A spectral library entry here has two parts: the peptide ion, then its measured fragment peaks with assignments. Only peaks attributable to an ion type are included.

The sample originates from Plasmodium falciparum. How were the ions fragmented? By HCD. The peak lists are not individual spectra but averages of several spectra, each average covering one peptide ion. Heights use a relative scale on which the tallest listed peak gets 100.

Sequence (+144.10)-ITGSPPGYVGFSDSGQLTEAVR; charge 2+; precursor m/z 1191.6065
136.076	15	Y immonium
145.108	59	tag ion
155.082	13	internal PG
175.119	37	y1
230.198	26	a1
258.194	39	b1
318.145	23	internal PGY
345.225	26	y3
359.241	10	b2
415.198	25	internal PPGY
416.263	38	b3
475.301	39	a4
485.285	100	b4-H2O
486.280	17	b4-H2O isotope
503.296	69	b4
514.267	20	internal PPGYV
575.315	13	y5
582.339	12	b5-H2O
600.347	9	b5
688.398	10	y6
873.480	11	y8
891.940	11	y17++
917.491	9	b8
940.464	81	y18++
960.513	92	y9
1075.539	13	y10
1162.572	28	y11
1309.642	12	y12
1366.661	58	y13
1465.729	26	y14
1685.818	12	y16
1782.865	20	y17
1879.922	19	y18
Match confidence: 99%

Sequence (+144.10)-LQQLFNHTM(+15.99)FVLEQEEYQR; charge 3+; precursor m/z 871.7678
110.071	28	H immonium
136.076	42	Y immonium
145.108	24	tag ion
466.240	24	y3
513.287	32	b7++
514.313	53	b3
554.804	100	b8-H2O++
563.809	54	b8++
595.282	22	y4
627.396	56	b4
774.465	28	b5
852.385	20	y6
888.504	39	b6
981.426	18	y7
Match confidence: 99%

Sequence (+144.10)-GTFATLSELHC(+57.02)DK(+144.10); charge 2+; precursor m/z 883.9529
110.071	16	H immonium
145.109	16	tag ion
174.135	12	a1
202.131	19	b1
275.184	17	a2
285.168	8	b2-H2O
291.215	100	y1
303.179	36	b2
406.243	21	y2
413.124	10	internal HC(+57.02)D
422.252	49	a3
432.237	13	b3-H2O
450.247	64	b3
493.290	14	a4
503.275	6	b4-H2O
521.285	74	b4
566.273	82	y3
604.322	69	b5-H2O
622.333	33	b5
703.333	75	y4
717.407	20	b6-H2O
735.417	17	b6
804.439	13	b7-H2O
816.417	35	y5
822.449	11	b7
874.950	23	p-H2O++
933.482	18	b8-H2O
945.459	15	y6
951.492	16	b8
1032.491	46	y7
1064.576	11	b9
1145.575	21	y8
1246.623	25	y9
1317.661	15	y10
Match confidence: 99%